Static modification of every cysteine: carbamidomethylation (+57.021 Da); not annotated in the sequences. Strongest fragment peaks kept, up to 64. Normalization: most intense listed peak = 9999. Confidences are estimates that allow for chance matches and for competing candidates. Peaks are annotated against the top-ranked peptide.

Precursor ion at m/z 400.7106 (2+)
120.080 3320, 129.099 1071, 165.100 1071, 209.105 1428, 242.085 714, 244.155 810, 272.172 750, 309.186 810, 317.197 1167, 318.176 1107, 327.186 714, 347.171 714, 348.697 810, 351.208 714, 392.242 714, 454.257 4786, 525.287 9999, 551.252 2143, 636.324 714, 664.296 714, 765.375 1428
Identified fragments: 525.287 y5+, 454.257 y4+, 120.080 Imm-F, 209.105 internal AH, 317.197 y3+, 347.171 b3+, 636.324 y6-NH3+
Match: FQAHAAR - good
Theoretical neutral mass: 799.4089 Da
Precursor error: -2.8 ppm
Explained intensity: 62%

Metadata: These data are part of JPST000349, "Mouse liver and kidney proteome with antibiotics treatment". Sample from Mus musculus. Enzyme used for proteolysis: trypsin. Acquisition instrument: TripleTOF 5600.